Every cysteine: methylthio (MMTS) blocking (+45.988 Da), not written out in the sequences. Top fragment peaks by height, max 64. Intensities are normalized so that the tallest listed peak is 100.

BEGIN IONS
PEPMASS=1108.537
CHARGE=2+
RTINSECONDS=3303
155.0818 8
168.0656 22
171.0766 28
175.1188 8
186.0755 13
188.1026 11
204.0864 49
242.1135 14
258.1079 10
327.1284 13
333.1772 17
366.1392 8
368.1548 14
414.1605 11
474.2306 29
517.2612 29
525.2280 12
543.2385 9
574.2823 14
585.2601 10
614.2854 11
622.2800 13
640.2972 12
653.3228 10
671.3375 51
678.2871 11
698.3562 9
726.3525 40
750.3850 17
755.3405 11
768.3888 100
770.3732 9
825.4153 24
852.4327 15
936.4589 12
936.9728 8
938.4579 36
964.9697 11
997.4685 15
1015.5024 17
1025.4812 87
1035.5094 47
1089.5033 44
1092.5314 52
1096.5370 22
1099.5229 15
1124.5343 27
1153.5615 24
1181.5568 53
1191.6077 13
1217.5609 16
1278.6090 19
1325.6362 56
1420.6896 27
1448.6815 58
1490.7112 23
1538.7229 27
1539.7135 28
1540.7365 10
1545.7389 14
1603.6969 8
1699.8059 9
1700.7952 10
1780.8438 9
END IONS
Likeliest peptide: GETGPAGRP[+15.9949]GEVGPP[+15.9949]GPPGP[+15.9949]AGEK
Estimated confidence: 0.70
Runners-up: something else (0.30)
Identified fragments: 768.3888 y8; 1448.6815 b16; 1181.5568 b13; 1092.5314 y12; 671.3375 y7; 1035.5094 y11; 726.3525 b8; 938.4579 y10; 517.2612 y5; 171.0766 int. P[+15.9949]G; 1420.6896 a16; 1124.5343 b12; 825.4153 y9; 1153.5615 a13; 1490.7112 y16; 1096.5370 a12; 1278.6090 b14; 1015.5024 y22 2+; 750.3850 y8-H2O; 333.1772 y3; 1099.5229 p-H2O 2+; 574.2823 y6; 242.1135 int. GP[+15.9949]A; 1545.7389 b17; 327.1284 b4-H2O; 1191.6077 y13; 525.2280 int. PGP[+15.9949]AGE; 936.4589 y20 2+; 964.9697 y21 2+; 653.3228 y7-H2O; 1700.7952 b19 iso1; 258.1079 int. AGE; 698.3562 a8; 1699.8059 b19; 155.0818 int. GP

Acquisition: The origin of the sample is Homo sapiens. Digestion protease: trypsin. Mass spectrometer Q Exactive, fragmentation HCD.